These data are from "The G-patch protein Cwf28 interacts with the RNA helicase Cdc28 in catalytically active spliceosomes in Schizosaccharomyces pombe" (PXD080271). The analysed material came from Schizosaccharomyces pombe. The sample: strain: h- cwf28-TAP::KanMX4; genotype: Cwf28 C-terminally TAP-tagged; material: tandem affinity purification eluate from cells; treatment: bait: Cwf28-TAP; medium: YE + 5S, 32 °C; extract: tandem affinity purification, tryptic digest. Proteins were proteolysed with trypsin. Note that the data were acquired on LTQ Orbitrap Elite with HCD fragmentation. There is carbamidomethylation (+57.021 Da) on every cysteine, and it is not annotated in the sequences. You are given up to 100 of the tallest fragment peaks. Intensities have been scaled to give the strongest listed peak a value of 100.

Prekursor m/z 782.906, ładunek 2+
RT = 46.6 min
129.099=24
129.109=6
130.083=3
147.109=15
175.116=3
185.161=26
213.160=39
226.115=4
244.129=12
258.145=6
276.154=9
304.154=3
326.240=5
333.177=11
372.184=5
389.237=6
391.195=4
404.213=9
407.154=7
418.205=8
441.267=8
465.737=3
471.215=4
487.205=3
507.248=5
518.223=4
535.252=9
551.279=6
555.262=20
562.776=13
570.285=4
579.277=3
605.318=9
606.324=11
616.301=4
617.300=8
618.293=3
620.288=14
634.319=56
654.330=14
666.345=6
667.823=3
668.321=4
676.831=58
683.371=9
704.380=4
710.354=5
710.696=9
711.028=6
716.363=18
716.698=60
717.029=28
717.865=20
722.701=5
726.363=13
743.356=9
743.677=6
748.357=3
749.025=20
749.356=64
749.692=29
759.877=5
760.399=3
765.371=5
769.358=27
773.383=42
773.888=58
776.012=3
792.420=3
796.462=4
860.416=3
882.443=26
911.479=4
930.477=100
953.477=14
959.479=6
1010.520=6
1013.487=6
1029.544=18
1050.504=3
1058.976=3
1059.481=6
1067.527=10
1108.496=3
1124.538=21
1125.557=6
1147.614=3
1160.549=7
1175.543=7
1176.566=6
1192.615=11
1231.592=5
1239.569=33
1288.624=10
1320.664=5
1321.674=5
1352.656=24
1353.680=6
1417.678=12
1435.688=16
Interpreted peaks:
175.116  y1
418.205  y3
555.262  y4
654.330  y5
769.358  y6
882.443  y7
953.477  y8
1067.527  y9
1124.538  y10
562.776  y10(2+)
1239.569  y11
620.288  y11(2+)
1352.656  y12
676.831  y12(2+)
726.363  y13(2+)
213.160  b2
326.240  b3
441.267  b4
683.371  b7
796.462  b8
911.479  b9
1147.614  b11
1050.504  y9-NH3
667.823  y12-H2O(2+)
668.321  y12-NH3(2+)
666.345  b7-NH3
185.161  a2
Top hit: LVIDGNAIDVHNER [99%]
Modifications: none; Elemental formula: C66H109N21O23; Monoisotopic mass: 1563.8005 Da; Explained intensity: 31%; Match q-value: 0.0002; Taxon: Schizosaccharomyces pombe; Stretches of unproven order: N12-E13
Likely interfering peptide: EIRDEEQLFAGEK (2+, m/z 782.39): y2 276.154, y3 333.177, y4 404.213, y5 551.279, y7 792.420, b8 1013.487, b9 1160.549, b10 1231.592